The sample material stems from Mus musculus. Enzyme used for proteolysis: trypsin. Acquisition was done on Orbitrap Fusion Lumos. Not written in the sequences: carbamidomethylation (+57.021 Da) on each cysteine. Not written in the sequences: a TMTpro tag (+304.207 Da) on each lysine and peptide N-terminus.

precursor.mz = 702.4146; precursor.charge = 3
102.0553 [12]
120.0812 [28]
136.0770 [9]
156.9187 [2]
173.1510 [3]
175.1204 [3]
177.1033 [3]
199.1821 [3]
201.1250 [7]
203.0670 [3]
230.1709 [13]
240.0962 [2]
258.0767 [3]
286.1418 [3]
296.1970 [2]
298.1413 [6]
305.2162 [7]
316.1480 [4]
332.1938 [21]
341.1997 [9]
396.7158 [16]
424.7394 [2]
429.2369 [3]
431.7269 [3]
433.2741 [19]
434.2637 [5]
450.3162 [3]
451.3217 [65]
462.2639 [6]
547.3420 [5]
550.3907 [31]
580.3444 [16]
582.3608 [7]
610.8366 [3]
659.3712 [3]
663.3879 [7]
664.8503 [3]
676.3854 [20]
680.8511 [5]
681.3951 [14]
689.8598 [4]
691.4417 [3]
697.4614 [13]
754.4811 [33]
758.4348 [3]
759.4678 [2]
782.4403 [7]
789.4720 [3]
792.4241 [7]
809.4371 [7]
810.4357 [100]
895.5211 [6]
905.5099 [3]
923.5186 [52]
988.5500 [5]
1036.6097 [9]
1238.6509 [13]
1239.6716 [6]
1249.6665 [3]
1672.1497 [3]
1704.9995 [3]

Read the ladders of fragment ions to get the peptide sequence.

The 3+ precursor at m/z 702.4146 corresponds to a neutral mass of 2104.222 Da.

We read the y series from the C-terminus, starting from water plus a proton (19.018):
y1 451.3217: +432.3039 = K(+304.21)
y2 550.3907: +99.0690 = V
y3 697.4614: +147.0707 = F
y4 754.4811: +57.0197 = G
From the last y ion up to MH+: 1350.75 = an open gap

b-ion ladder, read starting at the N-terminus, from a single proton (1.007):
b1 433.2741: +432.2668 = Q with the terminal +304.21
b2 580.3444: +147.0703 = F
b3 681.3951: +101.0507 = T
b4 810.4357: +129.0406 = E
b5 923.5186: +113.0829 = L/I
b6 1036.6097: +113.0911 = L/I

Between the cleavages of b 1036.6097 and y 754.4811, by the precursor mass: 315.15 = an open gap

These singly charged ions give only part of the sequence: QFTELL[gap 315.15]GFVK. I and L are not distinguished.

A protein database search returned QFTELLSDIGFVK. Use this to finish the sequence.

SDI weighs 315.143, for the gap of 315.15.
Peptide mass: 2104.207 Da (calculated).

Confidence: 0.99
Assignments:
810.4357 b4
451.3217 y1
923.5186 b5
754.4811 y4
550.3907 y2
120.0812 Imm-F
433.2741 b1
580.3444 b2
681.3951 b3
697.4614 y3
102.0553 Imm-E
1036.6097 b6
782.4403 a4
305.2162 intact tag
663.3879 b3-H2O
792.4241 b4-H2O
201.1250 LS internal
895.5211 a5
905.5099 b5-H2O
203.0670 SD internal
286.1418 DIG internal
429.2369 LLSD internal